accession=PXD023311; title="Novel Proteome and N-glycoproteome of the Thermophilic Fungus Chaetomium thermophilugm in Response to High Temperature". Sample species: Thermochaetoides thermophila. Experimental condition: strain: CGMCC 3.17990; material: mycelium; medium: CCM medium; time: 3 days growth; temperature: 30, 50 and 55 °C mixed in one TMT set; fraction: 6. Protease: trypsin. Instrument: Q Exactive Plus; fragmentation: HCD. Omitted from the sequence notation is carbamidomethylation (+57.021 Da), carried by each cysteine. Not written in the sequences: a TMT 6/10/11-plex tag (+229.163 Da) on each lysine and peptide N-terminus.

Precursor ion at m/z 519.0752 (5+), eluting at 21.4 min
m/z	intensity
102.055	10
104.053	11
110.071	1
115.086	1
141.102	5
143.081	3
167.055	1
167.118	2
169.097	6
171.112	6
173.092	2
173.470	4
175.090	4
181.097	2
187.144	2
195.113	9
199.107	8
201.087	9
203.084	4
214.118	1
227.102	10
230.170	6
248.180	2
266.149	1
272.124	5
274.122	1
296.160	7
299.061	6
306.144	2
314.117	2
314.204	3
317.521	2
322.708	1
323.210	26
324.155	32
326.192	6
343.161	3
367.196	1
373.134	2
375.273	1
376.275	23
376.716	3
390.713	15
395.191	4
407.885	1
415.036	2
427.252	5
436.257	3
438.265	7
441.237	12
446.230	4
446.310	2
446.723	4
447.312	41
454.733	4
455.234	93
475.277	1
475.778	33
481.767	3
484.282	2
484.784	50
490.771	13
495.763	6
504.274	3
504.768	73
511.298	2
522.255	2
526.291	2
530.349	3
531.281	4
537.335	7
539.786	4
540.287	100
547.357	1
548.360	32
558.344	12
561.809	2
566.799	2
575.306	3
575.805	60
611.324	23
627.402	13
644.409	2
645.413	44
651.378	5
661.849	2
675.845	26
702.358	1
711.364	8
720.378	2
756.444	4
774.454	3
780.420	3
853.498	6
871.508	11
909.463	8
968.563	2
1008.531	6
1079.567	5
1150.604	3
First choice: AHVNEEVAAAEAMAPPEPTAK 99%
Calculated monoisotopic mass: 2590.3467 Da | Precursor error: -2.7 ppm | Backbone bonds with an ion: 18 of 20 | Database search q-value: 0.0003 | Source protein: Pyruvate dehydrogenase E1 component subunit alpha, mitochondrial (CTHT_0069820, G0SHF3) | Position in protein: 363-383 | Organism: Chaetomium thermophilum | Precursor neutral mass: 2590.340 Da | Order not shown by the fragments: A1-H2, M13-A14
Peak assignments: 376.28 [y1 +K], 447.31 [y2 +A], 548.36 [y3 +T], 645.41 [y4 +P], 323.21 [y4++], 774.45 [y5 +E], 871.51 [y6 +P], 436.26 [y6++], 968.56 [y7 +P], 484.78 [y7++], 438.27 [b2 +AH], 537.34 [b3 +V], 651.38 [b4 +N], 326.19 [b4++], 780.42 [b5 +E], 390.71 [b5++], 909.46 [b6 +E], 455.23 [b6++], 1008.53 [b7 +V], 504.77 [b7++], 1079.57 [b8 +A], 540.29 [b8++], 1150.60 [b9 +A], 575.81 [b9++], 611.32 [b10++ +A], 675.85 [b11++ +E], 711.36 [b12++ +A], 530.35 [y3-H2O], 627.40 [y4-H2O], 314.20 [y4-H2O++], 756.44 [y5-H2O], 853.50 [y6-H2O], 427.25 [y6-H2O++], 475.78 [y7-H2O++], 511.30 [y8-H2O++], 446.23 [b6-H2O++], 446.72 [b6-NH3++], 495.76 [b7-H2O++], 531.28 [b8-H2O++], 566.80 [b9-H2O++], 702.36 [b12-H2O++], 115.09 [AA-CO internal], 141.10 [AP-CO internal], 143.08 [AA internal], 167.12 [PP-CO internal], 169.10 [AP internal], 171.11 [VA internal], 173.09 [TA internal], 175.09 [AM-CO internal], 181.10 [PT-H2O internal], 195.11 [PP internal], 199.11 [PT internal], 201.09 [AE internal], 203.08 [AM internal], 214.12 [VN internal], 227.10 [PE internal], 266.15 [APP internal], 272.12 [AAE internal], 274.12 [AMA internal], 306.14 [PPE-H2O internal], 324.16 [PPE internal], 343.16 [VNE internal], 373.13 [NEE internal], 395.19 [APPE internal], 522.26 [PPEPT internal], 102.06 [Imm-E], 104.05 [Imm-M], 110.07 [Imm-H], 230.17 [intact tag]